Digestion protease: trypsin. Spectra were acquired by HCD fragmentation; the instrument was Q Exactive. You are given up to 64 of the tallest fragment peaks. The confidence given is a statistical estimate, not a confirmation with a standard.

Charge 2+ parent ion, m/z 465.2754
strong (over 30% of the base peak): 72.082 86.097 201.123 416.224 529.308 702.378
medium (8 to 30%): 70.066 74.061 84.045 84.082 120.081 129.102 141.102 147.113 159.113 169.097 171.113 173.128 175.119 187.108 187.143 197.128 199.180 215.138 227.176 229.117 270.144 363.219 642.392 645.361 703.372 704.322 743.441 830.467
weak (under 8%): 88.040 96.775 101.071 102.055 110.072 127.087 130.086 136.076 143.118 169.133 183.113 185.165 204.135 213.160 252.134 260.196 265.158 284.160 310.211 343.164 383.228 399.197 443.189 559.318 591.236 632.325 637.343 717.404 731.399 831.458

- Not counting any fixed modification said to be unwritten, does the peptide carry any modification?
  No, nothing to report.

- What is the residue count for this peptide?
  A total of 9 residues.

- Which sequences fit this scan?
  VSTLLPSGR [99%]

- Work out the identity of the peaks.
  y4 416.224 | imm(L/I) 86.097 | imm(V) 72.082 | y5 529.308 | imm(P) 70.066 | b3-H2O 270.144 | y7 743.441 | y6 642.392 | int(TL-H2O) 197.128 | a2 159.113 | y1 175.119 | int(TL) 215.138 | b2 187.108 | imm(T) 74.061 | int(TL-CO) 187.143 | y8 830.467 | int(LL-CO) 199.180 | y7-H2O++ 363.219 | int(LL) 227.176 | b2-H2O 169.097 | b4-H2O 383.228 | y4-NH3 399.197 | y5++ 265.158

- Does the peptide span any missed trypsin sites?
  Zero.